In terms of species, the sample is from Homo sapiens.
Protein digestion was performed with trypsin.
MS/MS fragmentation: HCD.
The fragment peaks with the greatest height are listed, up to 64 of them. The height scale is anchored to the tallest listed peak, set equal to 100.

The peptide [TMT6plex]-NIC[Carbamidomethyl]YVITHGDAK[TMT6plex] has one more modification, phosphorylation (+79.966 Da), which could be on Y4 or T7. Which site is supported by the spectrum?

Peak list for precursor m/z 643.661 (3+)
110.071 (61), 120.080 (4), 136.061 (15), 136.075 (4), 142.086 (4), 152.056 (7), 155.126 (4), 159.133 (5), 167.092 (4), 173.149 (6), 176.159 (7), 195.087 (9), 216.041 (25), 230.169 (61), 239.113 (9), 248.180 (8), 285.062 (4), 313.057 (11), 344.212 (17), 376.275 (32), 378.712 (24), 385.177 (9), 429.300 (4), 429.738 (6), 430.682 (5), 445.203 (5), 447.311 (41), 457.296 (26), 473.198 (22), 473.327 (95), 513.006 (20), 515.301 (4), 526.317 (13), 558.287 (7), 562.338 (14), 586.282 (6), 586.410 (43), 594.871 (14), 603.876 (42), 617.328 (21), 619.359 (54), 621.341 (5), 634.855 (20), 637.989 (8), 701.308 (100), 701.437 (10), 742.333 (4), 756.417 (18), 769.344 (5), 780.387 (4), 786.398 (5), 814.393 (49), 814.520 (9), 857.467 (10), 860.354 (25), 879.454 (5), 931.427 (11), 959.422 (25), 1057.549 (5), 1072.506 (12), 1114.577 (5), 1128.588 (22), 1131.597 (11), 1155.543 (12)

The evidence from b4 at 860.354, b5 at 959.422 and b6 at 1072.506 fits Y4 and not T7. The site is Y4, and the peptide is written [TMT6plex]-NIC[Carbamidomethyl]Y[Phospho]VITHGDAK[TMT6plex].

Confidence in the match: firm, 99%
Fragment ions: y1 376.275, y2 447.311, y3 562.338, y4 619.359, y5 756.417, y5 2+ 378.712, y6 857.467, b1 344.212, b2 457.296, b3 617.328, b4 860.354, b5 959.422, b6 1072.506, b7-H2O 1155.543, a2 429.300, a5 931.427, precursor-NH3 3+ 637.989, H immonium 110.071, Y immonium 136.075, Y(ph) immonium 216.041, cleaved tag 230.169